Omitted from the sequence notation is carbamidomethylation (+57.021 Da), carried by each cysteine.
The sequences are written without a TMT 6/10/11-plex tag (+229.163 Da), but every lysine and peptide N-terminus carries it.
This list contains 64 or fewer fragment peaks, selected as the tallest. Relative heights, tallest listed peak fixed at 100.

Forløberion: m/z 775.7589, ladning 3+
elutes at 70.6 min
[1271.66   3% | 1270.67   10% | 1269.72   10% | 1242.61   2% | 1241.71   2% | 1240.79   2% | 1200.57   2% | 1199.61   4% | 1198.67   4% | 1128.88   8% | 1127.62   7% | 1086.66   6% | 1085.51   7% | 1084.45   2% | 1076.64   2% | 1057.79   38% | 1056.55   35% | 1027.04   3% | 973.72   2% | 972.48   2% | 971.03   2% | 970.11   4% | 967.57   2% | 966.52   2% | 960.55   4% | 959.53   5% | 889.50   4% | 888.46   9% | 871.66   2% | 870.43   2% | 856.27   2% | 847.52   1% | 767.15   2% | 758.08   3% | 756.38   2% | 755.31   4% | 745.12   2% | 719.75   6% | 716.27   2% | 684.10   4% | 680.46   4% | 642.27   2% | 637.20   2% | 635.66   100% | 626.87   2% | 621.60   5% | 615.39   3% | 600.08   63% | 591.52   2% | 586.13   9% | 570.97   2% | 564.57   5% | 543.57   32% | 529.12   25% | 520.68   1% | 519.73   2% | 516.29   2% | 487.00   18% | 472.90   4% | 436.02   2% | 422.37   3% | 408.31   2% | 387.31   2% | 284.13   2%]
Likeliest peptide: AREQEELLAPADGTVELVR, probability 99%
Elemental formula: C97[13C]4H170N27[15N]O34
Monoisotopic mass: 2324.2539 Da
Share of listed intensity explained: 68%
Backbone bonds with an ion: 10 of 18
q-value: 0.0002
Protein match: Thymidine phosphorylase (TYMP, P19971)
Residues: 375-393
Protein's organism: Homo sapiens
Neutral mass: 2324.255 Da
Residues whose order the peaks leave open: A1-E5, D12-T14, L17-R19
Peak annotations: 387.31 is y(3), 516.29 is y(4), 615.39 is y(5), 888.46 is y(8), 959.53 is y(9), 1056.55 is y(10), 529.12 is y(10)(2+), 1127.62 is y(11), 564.57 is y(11)(2+), 422.37 is b(5)(2+), 972.48 is b(6), 487.00 is b(6)(2+), 1085.51 is b(7), 543.57 is b(7)(2+), 1198.67 is b(8), 600.08 is b(8)(2+), 1269.72 is b(9), 635.66 is b(9)(2+), 684.10 is b(10)(2+), 970.11 is b(16)(2+), 889.50 is y(8)+i, 1199.61 is b(8)+i

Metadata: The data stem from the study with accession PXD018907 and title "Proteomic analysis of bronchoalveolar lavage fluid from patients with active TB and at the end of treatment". The biological material was derived from Homo sapiens. Sample details: material: bronchoalveolar lavage fluid supernatant; mixed groups: active TB pretreatment and end of treatment in one TMT set; extract: albumin and IgG depleted, C18 StageTip fractionated peptides; fraction: fraction 3. For digestion, trypsin was used. Fragmentation: CID; instrument: Orbitrap Fusion Lumos. Expect fragment mass errors of up to 0.5 m/z.